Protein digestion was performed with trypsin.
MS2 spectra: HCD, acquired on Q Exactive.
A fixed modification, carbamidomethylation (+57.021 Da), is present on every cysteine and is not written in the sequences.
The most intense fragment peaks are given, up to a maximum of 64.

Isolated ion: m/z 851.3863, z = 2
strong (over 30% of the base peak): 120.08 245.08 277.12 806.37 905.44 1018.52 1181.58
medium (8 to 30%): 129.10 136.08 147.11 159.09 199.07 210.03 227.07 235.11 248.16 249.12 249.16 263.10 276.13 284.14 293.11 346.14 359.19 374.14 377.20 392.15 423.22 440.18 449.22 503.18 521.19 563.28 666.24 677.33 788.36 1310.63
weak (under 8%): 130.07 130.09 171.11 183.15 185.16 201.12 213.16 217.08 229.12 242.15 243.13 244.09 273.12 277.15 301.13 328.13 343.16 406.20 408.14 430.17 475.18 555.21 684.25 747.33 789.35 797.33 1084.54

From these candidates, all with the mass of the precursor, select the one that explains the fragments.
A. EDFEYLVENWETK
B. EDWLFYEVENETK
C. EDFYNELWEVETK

A - EDFEYLVENWETK.

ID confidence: secure
Peak annotations: 120.08 is immonium F, 905.44 is y7, 277.12 is internal-FE, 806.37 is y6, 1018.52 is y8, 245.08 is b2, 1181.58 is y9, 392.15 is b3, 677.33 is y5, 374.14 is b3-H2O, 503.18 is b4-H2O, 248.16 is y2, 136.08 is immonium Y, 227.07 is b2-H2O, 440.18 is internal-FEY, 563.28 is y4, 147.11 is y1, 359.19 is y3-H2O, 521.19 is b4, 159.09 is immonium W, 249.12 is internal-FE-CO, 788.36 is y6-H2O, 129.10 is y1-H2O, 1310.63 is y10, 666.24 is b5-H2O, 377.20 is y3, 235.11 is internal-DF-CO, 293.11 is internal-EY, 249.16 is internal-YL-CO, 263.10 is internal-DF, 130.09 is y1-NH3, 277.15 is internal-YL, 185.16 is internal-LV-CO, 217.08 is a2, 684.25 is b5, 213.16 is internal-LV, 229.12 is internal-VE, 430.17 is internal-ENW, 555.21 is internal-DFEY, 301.13 is internal-NW, 201.12 is internal-VE-CO, 789.35 is y6-NH3, 244.09 is internal-EN, 406.20 is internal-EYL, 797.33 is b6, 343.16 is internal-VEN